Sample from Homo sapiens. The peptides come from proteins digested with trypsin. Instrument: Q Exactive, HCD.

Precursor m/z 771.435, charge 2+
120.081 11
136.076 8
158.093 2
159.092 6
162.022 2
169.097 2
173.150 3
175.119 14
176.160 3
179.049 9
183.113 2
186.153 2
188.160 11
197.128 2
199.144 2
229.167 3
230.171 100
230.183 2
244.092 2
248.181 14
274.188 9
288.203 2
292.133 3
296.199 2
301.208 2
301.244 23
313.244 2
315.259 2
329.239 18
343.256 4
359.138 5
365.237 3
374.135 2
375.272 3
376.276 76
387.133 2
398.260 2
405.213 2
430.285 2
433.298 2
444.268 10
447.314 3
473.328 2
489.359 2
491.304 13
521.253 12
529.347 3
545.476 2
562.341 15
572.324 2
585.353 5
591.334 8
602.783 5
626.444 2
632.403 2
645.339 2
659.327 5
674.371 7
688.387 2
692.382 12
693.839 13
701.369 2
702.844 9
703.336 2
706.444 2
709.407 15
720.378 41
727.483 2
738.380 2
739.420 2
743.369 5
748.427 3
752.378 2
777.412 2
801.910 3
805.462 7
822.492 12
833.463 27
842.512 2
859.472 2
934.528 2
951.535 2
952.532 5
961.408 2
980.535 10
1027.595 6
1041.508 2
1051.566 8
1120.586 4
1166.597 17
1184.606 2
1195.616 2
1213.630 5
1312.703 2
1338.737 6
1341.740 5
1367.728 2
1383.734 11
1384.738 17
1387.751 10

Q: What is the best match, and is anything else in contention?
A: [+229.1629]-VS[+27.9949]FELFADK[+229.1629]
Confidence in the match: highly likely, 90%

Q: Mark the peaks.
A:
y1	376.276
y2	491.304
y3	562.341
y4	709.407
y5	822.492
y6	951.535
y8	1213.630
b1	329.239
b2	444.268
b3	591.334
b4	720.378
b5	833.463
b6	980.535
b7	1051.566
b8	1166.597
y4-NH3	692.382
y5-NH3	805.462
y8-H2O	1195.616
a1	301.244
a6	952.532
imm(F)	120.081
cleaved tag	230.171

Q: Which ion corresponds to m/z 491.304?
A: The ion observed at m/z 491.304 is y2. It represents the last 2 residues (DK), charge 1+.

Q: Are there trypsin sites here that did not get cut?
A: Zero missed sites.